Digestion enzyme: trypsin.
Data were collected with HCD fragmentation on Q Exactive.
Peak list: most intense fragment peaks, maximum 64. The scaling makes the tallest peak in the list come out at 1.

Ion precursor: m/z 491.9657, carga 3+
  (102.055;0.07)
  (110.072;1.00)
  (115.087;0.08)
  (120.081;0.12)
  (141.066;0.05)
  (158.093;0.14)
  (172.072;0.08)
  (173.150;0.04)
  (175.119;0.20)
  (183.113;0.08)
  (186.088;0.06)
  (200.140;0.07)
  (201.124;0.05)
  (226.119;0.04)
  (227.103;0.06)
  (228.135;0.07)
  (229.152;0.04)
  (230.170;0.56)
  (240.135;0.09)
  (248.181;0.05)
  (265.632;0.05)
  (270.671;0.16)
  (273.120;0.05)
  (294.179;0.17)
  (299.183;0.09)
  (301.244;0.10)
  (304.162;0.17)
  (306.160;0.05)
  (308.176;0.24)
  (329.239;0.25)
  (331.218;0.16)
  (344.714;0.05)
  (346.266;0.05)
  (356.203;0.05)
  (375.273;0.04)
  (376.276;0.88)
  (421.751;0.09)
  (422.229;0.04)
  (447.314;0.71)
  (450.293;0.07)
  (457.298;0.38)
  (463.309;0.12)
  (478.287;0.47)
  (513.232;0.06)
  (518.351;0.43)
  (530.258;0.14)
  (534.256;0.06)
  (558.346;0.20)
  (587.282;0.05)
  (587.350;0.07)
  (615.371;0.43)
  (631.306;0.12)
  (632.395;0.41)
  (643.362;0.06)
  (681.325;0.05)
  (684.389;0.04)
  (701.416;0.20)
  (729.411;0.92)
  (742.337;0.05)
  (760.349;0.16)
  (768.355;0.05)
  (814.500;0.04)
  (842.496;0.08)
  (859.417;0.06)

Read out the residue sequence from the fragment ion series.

The neutral mass calculated from the precursor m/z 491.9657 and charge 3+ is 1472.875 Da.

Start at 19.018 (water plus a proton) and follow the y series from the C-terminus:
y1 376.276: +357.258 = K(+229.16)
y2 447.314: +71.038 = A
y3 518.351: +71.037 = A
y4 632.395: +114.044 = N
MH+ - last y ion: 841.49 = unidentified residues

b series, read from the N-terminus, beginning at a proton (1.007):
b1 329.239: +328.232 = V with the terminal +229.16
b2 457.298: +128.059 = Q
b3 558.346: +101.048 = T
b4 615.371: +57.025 = G
b5 729.411: +114.040 = N
b6 842.496: +113.085 = L/I

The peptide in the match is (tmt)-VQTGNINAAK(tmt), at 1472.872 Da by calculation. The steps do not tell L from I, so the letters chosen there are not shown by the ladders.

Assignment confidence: 99%
Fragment assignments:
y1: 376.276
y2: 447.314
y3: 518.351
y4: 632.395
b1: 329.239
b2: 457.298
b3: 558.346
b4: 615.371
b5: 729.411
b6: 842.496
y6-NH3²⁺: 421.751
a1: 301.244
a5: 701.416
a6: 814.500
internal-NA-CO: 158.093
internal-GN: 172.072
internal-NA: 186.088
internal-NI-CO: 200.140
internal-NI: 228.135
internal-TGN: 273.120
cleaved tag: 230.170